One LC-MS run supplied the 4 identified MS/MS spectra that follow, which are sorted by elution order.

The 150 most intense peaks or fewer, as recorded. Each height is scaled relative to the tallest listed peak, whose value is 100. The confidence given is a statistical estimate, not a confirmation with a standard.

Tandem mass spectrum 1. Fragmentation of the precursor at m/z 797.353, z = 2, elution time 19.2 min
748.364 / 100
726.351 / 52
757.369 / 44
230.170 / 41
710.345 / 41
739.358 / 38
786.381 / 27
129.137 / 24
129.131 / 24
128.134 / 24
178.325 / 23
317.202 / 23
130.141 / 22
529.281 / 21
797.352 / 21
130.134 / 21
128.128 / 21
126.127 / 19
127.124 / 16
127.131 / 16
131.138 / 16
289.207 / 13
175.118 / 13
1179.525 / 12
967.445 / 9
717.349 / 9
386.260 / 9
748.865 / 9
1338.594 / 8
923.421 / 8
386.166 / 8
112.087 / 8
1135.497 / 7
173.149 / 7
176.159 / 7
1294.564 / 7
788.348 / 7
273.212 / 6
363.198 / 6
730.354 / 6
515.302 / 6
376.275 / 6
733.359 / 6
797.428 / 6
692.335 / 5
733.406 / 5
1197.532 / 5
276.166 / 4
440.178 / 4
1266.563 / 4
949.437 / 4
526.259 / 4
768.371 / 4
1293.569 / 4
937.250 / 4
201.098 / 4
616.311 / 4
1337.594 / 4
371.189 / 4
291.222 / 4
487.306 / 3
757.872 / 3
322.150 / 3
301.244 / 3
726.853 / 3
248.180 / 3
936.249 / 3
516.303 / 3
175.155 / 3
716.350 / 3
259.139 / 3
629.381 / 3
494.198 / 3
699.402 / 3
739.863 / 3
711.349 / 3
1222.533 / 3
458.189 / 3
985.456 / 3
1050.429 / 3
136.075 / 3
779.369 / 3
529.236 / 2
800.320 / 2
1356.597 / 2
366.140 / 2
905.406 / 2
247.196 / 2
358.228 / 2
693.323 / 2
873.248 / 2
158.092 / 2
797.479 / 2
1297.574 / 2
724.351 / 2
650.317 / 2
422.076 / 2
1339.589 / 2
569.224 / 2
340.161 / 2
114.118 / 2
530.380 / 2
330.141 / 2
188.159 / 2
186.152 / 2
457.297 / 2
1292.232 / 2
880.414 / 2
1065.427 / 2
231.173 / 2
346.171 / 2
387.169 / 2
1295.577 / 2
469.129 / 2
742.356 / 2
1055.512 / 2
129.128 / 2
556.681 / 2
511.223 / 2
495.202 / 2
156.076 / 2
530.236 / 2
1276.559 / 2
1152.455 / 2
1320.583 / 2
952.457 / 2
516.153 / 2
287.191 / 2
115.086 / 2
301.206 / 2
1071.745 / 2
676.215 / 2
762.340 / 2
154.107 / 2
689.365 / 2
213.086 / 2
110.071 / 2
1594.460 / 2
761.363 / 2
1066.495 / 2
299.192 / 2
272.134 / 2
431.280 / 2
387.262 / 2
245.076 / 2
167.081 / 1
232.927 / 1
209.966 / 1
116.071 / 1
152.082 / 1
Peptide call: [TMT6plex]-SPDSTS[Phospho]PSYSTR 98%
Assigned peaks: 175.118 -> y1, 276.166 -> y2, 363.198 -> y3, 526.259 -> y4, 710.345 -> y6, 1065.427 -> y9, 317.202 -> b1, 529.281 -> b3, 616.311 -> b4, 158.092 -> y1-17, 259.139 -> y2-17, 346.171 -> y3-17, 692.335 -> y6-18, 693.323 -> y6-17, 779.369 -> y7-98, 880.414 -> y8-98, 967.445 -> y9-98, 1179.525 -> y11-98, 786.381 -> b6-98, 1050.429 -> b8-18, 289.207 -> a1, 386.260 -> a2, 748.364 -> prec-98(2+), 788.348 -> prec-18(2+), 797.352 -> prec(2+), 213.086 -> int. PD, 112.087 -> imm. R-17, 136.075 -> imm. Y, 230.170 -> whole tag, 126.127 -> tag reporter, 127.124 -> tag reporter, 127.131 -> tag reporter, 128.128 -> tag reporter, 128.134 -> tag reporter, 129.128 -> tag reporter, 129.131 -> tag reporter, 129.137 -> tag reporter, 130.134 -> tag reporter, 130.141 -> tag reporter, 131.138 -> tag reporter, 231.173 -> whole tag M+1, 387.262 -> a2 M+1, 711.349 -> y6 M+1, 748.865 -> prec-98(2+) M+1

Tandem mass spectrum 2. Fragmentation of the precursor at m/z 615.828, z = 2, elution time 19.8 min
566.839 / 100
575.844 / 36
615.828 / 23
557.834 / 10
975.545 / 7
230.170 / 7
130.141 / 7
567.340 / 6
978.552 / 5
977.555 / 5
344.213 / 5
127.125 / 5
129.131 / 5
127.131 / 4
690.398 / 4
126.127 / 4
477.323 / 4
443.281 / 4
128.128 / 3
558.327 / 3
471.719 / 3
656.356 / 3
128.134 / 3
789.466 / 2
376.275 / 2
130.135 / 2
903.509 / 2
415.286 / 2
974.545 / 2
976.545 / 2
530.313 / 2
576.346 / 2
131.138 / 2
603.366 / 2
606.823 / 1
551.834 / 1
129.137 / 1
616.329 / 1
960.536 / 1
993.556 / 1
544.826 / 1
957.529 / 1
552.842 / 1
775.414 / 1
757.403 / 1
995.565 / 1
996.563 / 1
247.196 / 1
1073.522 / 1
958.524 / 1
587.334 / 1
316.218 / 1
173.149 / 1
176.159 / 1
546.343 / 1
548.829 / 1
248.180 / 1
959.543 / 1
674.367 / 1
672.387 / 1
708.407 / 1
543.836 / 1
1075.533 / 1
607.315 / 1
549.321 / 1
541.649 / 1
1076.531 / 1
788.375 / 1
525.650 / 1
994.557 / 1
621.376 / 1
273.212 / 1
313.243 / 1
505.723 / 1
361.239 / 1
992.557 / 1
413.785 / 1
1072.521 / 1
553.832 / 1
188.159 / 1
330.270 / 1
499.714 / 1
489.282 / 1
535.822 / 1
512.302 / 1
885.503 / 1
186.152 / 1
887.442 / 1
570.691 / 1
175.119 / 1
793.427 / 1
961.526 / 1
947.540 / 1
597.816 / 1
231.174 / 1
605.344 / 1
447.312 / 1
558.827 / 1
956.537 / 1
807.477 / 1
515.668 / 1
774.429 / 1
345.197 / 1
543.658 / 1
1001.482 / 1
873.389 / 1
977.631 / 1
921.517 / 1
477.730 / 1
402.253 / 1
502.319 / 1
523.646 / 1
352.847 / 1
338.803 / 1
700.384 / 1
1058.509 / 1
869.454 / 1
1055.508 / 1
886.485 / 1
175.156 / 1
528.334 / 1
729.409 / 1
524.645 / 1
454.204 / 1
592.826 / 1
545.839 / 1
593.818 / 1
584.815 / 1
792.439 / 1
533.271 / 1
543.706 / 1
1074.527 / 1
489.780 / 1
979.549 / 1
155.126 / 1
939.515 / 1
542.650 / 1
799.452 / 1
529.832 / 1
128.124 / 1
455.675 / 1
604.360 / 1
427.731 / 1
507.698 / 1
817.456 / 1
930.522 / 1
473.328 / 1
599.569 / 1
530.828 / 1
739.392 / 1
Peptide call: [TMT6plex]-NVSGS[Phospho]TK[TMT6plex] 95%
Assigned peaks: 376.275 -> y1, 477.323 -> y2, 788.375 -> y5, 887.442 -> y6, 344.213 -> b1, 443.281 -> b2, 530.313 -> b3, 587.334 -> b4, 546.343 -> y3-98, 603.366 -> y4-98, 690.398 -> y5-98, 789.466 -> y6-98, 512.302 -> b3-18, 656.356 -> b5-98, 757.403 -> b6-98, 316.218 -> a1, 415.286 -> a2, 502.319 -> a3, 566.839 -> prec-98(2+), 606.823 -> prec-18(2+), 607.315 -> prec-17(2+), 615.828 -> prec(2+), 230.170 -> whole tag, 126.127 -> tag reporter, 127.125 -> tag reporter, 127.131 -> tag reporter, 128.124 -> tag reporter, 128.128 -> tag reporter, 128.134 -> tag reporter, 129.131 -> tag reporter, 129.137 -> tag reporter, 130.135 -> tag reporter, 130.141 -> tag reporter, 131.138 -> tag reporter, 231.174 -> whole tag M+1, 567.340 -> prec-98(2+) M+1, 616.329 -> prec(2+) M+1

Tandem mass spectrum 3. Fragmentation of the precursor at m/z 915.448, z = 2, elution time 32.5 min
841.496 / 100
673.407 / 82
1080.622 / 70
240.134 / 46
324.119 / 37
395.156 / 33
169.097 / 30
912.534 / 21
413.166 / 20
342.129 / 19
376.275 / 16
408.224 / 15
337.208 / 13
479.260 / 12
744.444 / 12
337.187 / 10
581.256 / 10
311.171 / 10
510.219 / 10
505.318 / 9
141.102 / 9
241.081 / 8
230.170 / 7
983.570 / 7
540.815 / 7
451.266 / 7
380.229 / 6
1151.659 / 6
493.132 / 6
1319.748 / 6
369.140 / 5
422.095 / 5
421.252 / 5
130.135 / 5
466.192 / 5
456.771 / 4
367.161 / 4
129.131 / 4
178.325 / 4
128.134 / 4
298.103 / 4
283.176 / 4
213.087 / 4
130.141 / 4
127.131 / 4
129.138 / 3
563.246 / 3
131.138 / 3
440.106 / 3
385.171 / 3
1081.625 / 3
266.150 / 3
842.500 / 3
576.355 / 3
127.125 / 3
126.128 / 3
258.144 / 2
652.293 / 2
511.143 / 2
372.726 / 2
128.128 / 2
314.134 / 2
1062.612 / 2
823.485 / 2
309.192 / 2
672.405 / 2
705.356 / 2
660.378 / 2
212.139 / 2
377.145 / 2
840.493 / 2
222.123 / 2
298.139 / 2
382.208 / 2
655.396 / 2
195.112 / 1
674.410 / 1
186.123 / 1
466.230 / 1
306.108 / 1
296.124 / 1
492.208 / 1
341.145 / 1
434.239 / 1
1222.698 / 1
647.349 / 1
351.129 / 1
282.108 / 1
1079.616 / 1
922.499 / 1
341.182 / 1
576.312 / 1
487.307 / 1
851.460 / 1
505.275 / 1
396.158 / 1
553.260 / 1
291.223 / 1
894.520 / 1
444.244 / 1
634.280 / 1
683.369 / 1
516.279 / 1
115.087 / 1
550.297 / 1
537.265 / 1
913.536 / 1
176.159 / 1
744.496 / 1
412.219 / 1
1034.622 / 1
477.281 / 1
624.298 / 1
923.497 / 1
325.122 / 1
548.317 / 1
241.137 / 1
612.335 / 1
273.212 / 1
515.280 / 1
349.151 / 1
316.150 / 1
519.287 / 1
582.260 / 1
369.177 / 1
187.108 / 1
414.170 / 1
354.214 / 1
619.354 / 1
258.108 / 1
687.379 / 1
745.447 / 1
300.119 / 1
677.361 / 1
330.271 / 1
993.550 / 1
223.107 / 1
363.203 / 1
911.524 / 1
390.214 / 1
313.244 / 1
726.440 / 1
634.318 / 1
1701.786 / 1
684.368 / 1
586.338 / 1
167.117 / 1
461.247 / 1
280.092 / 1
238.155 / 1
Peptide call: [Acetyl]-S[Phospho]ETAPAAPAAPAPAEK[TMT6plex] 85% / [Acetyl]-SET[Phospho]APAAPAAPAPAEK[TMT6plex] 10%
Assigned peaks for the leading candidate: 376.275 -> y1, 505.318 -> y2, 576.355 -> y3, 673.407 -> y4, 744.444 -> y5, 841.496 -> y6, 912.534 -> y7, 983.570 -> y8, 1080.622 -> y9, 540.815 -> y9(2+), 1151.659 -> y10, 1222.698 -> y11, 1319.748 -> y12, 660.378 -> y12(2+), 440.106 -> b3, 511.143 -> b4, 487.307 -> y2-18, 655.396 -> y4-18, 726.440 -> y5-18, 823.485 -> y6-18, 894.520 -> y7-18, 1062.612 -> y9-18, 687.379 -> y13-17(2+), 241.081 -> b2-98, 342.129 -> b3-98, 422.095 -> b3-18, 413.166 -> b4-98, 493.132 -> b4-18, 510.219 -> b5-98, 581.256 -> b6-98, 652.293 -> b7-98, 141.102 -> int. AP-28, 169.097 -> int. AP, 240.134 -> int. APA, 266.150 -> int. PAP, 298.139 -> int. PAE, 311.171 -> int. APAA, 337.187 -> int. PAAP, 341.182 -> int. TAPA, 369.177 -> int. APAE, 408.224 -> int. PAAPA, 466.230 -> int. PAPAE, 479.260 -> int. PAAPAA, 505.275 -> int. PAAPAP, 230.170 -> whole tag, 126.128 -> tag reporter, 127.125 -> tag reporter, 127.131 -> tag reporter, 128.128 -> tag reporter, 128.134 -> tag reporter, 129.131 -> tag reporter, 129.138 -> tag reporter, 130.135 -> tag reporter, 130.141 -> tag reporter, 131.138 -> tag reporter, 241.137 -> int. APA M+1, 414.170 -> b4-98 M+1, 582.260 -> b6-98 M+1, 674.410 -> y4 M+1, 745.447 -> y5 M+1, 842.500 -> y6 M+1, 913.536 -> y7 M+1, 1081.625 -> y9 M+1

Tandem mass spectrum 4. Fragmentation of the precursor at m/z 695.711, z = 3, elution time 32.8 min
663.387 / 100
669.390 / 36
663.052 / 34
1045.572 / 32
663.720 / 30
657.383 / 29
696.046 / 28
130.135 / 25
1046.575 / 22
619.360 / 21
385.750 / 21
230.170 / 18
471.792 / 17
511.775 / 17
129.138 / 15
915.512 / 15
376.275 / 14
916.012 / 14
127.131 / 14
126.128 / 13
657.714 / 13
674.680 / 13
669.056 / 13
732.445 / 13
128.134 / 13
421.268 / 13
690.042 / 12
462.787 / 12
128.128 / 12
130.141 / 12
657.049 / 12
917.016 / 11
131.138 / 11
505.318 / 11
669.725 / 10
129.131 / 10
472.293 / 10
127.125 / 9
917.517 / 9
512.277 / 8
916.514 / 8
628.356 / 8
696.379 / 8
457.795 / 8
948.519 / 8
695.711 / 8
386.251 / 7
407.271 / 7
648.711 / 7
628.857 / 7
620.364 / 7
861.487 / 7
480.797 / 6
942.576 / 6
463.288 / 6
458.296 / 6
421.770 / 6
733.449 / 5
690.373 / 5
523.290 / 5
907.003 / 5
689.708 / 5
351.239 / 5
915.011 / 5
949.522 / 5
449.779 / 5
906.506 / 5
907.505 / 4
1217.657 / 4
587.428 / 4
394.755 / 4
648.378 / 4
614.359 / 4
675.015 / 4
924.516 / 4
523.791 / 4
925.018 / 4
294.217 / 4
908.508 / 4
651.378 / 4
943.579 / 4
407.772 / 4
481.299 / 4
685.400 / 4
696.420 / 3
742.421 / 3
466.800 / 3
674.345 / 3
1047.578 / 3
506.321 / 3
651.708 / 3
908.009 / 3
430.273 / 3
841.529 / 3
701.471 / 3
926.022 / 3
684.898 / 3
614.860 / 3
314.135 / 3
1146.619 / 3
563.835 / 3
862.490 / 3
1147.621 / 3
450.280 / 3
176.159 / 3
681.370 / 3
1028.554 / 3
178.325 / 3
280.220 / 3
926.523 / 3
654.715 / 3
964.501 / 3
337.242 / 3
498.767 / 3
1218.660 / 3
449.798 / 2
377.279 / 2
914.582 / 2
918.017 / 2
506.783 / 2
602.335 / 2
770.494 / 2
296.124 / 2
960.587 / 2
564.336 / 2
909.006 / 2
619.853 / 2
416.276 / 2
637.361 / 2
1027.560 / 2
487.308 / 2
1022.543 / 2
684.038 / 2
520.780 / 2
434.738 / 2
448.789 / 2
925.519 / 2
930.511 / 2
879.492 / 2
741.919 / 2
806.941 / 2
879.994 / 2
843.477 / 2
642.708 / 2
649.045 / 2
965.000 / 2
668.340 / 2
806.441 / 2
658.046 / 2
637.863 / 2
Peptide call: [TMT6plex]-K[TMT6plex]NS[Phospho]ATPSELNEK[TMT6plex] 98%
Assigned peaks: 376.275 -> y1, 505.318 -> y2, 619.360 -> y3, 732.445 -> y4, 861.487 -> y5, 948.519 -> y6, 1045.572 -> y7, 523.290 -> y7(2+), 1146.619 -> y8, 1217.657 -> y9, 587.428 -> b1, 294.217 -> b1(2+), 701.471 -> b2, 351.239 -> b2(2+), 434.738 -> b3(2+), 520.780 -> b5(2+), 487.308 -> y2-18, 602.335 -> y3-17, 843.477 -> y5-18, 930.511 -> y6-18, 1027.560 -> y7-18, 1028.554 -> y7-17, 770.494 -> b3-98, 385.750 -> b3-98(2+), 841.529 -> b4-98, 421.268 -> b4-98(2+), 942.576 -> b5-98, 1022.543 -> b5-18, 471.792 -> b5-98(2+), 511.775 -> b5-18(2+), 563.835 -> b7-98(2+), 628.356 -> b8-98(2+), 668.340 -> b8-18(2+), 684.898 -> b9-98(2+), 741.919 -> b10-98(2+), 806.441 -> b11-98(2+), 663.052 -> prec-98(3+), 689.708 -> prec-18(3+), 690.042 -> prec-17(3+), 695.711 -> prec(3+), 296.124 -> int. PSE-18, 314.135 -> int. PSE, 230.170 -> whole tag, 126.128 -> tag reporter, 127.125 -> tag reporter, 127.131 -> tag reporter, 128.128 -> tag reporter, 128.134 -> tag reporter, 129.131 -> tag reporter, 129.138 -> tag reporter, 130.135 -> tag reporter, 130.141 -> tag reporter, 131.138 -> tag reporter, 377.279 -> y1 M+1, 386.251 -> b3-98(2+) M+1, 421.770 -> b4-98(2+) M+1, 472.293 -> b5-98(2+) M+1, 506.321 -> y2 M+1, 512.277 -> b5-18(2+) M+1, 523.791 -> y7(2+) M+1, 564.336 -> b7-98(2+) M+1, 620.364 -> y3 M+1, 628.857 -> b8-98(2+) M+1, 685.400 -> b9-98(2+) M+1, 690.373 -> prec-17(3+) M+1, 733.449 -> y4 M+1, 742.421 -> b10-98(2+) M+1, 806.941 -> b11-98(2+) M+1, 862.490 -> y5 M+1, 943.579 -> b5-98 M+1, 949.522 -> y6 M+1, 1046.575 -> y7 M+1, 1047.578 -> y7 M+2, 1147.621 -> y8 M+1, 1218.660 -> y9 M+1

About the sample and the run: Material from Mus musculus was analysed. Sample details: strain: C57BL/6J; material: quadriceps muscle; extract: TiO2 phosphopeptide enrichment (acetyl-lysine flow-through); sex: female; mixed groups: young, aged, aged + Corylin, pooled reference. The proteins underwent trypsin digestion. Spectra from Orbitrap Fusion Lumos.